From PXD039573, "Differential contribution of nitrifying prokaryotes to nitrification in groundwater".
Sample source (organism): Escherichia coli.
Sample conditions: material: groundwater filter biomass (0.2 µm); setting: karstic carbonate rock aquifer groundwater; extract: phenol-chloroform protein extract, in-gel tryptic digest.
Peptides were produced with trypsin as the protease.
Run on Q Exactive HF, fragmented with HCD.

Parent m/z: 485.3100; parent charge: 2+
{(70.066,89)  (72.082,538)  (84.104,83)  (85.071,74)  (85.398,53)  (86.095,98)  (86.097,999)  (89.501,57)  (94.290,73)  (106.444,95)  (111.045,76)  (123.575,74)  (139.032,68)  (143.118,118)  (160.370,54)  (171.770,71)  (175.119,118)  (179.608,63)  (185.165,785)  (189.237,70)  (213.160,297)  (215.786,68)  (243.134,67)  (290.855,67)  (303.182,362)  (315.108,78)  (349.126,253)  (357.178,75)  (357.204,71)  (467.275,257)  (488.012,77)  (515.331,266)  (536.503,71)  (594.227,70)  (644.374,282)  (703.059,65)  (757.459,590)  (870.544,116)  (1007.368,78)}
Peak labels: 175.119 -> y1+; 515.331 -> y4+; 644.374 -> y5+; 757.459 -> y6+; 870.544 -> y7+; 213.160 -> b2+; 185.165 -> a2+; 243.134 -> internal LE; 357.178 -> internal LEN; 72.082 -> immonium V; 86.097 -> immonium L/I
Candidate sequences:
- VLLENLLR	high, 85%
PTMs: none
Precursor error: +3.7 ppm
Explained intensity: 60%
Cleavages seen: 5 of 7
Order not shown by the fragments: N5-L7